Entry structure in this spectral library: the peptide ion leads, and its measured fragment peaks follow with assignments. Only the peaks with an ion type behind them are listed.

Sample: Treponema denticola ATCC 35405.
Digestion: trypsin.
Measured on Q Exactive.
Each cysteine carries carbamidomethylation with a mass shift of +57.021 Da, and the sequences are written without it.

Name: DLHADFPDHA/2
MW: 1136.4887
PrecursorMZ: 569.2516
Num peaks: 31
120.081 40 imm(F)
201.123 51 a2
209.104 72 y2-H2O
213.087 13 internal-PD
225.099 7 internal-DH-CO
227.114 100 y2
251.150 16 internal-LH
253.093 13 internal-DH
322.187 15 internal-LHA
324.130 38 y3-H2O
342.141 14 y3
348.166 41 b3-H2O
350.145 27 internal-PDH
360.155 6 internal-DFP
366.177 81 b3
421.183 37 y4-H2O
437.214 18 b4
439.193 54 y4
446.190 10 y8-H2O++
455.195 19 y8++
471.198 26 internal-HADF
497.214 10 internal-FPDH
552.241 33 b5
586.263 32 y5
671.314 12 a6
683.277 40 y6-H2O
699.311 17 b6
701.288 15 y6
754.317 7 y7-H2O
772.324 20 y7
911.394 6 b8
Estimated probability: 0.99

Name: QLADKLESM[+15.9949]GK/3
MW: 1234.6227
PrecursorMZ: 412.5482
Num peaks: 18
129.102 100 y1-H2O
130.086 33 y1-NH3
147.113 32 y1
186.124 6 y2-H2O
204.134 19 y2
214.155 7 a2
224.139 13 b2-H2O
287.171 8 y3-CH4SO
295.176 9 b3-H2O
374.204 19 y4-CH4SO
410.200 17 b4-H2O
438.200 16 y4
503.245 17 y5-CH4SO
538.299 6 b5-H2O
549.232 6 y5-H2O
567.245 14 y5
616.330 21 y6-CH4SO
680.326 13 y6
Estimated probability: 0.99

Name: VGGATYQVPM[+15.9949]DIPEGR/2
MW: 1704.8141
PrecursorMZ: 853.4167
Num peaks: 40
129.102 19 a2
136.076 14 imm(Y)
155.082 4 internal-AT-H2O
157.097 6 b2
173.092 4 internal-AT
175.119 7 y1
186.087 5 internal-GGA
200.140 6 internal-QV-CO
214.119 20 b3
228.134 8 internal-QV
232.140 27 y2
237.123 8 internal-TY-CO
257.161 10 a4
265.118 4 internal-TY
285.156 9 b4
287.135 8 internal-GGAT
292.129 15 internal-YQ
360.121 6 internal-PM[+15.9949]D
368.193 13 b5-H2O
386.204 4 b5
391.198 5 internal-YQV
393.177 9 internal-TYQ
441.210 8 y4-NH3
458.236 56 y4
465.721 6 y8++
473.203 4 internal-PM[+15.9949]DI
531.257 8 b6-H2O
549.268 4 b6
571.320 69 y5
659.315 8 b7-H2O
677.323 7 b7
686.349 7 y6
866.437 100 y8-CH4SO
930.435 51 y8
965.506 22 y9-CH4SO
1029.506 10 y9
1093.563 15 y10-CH4SO
1157.562 7 y10
1256.625 17 y11-CH4SO
1357.677 7 y12-CH4SO
Estimated probability: 0.99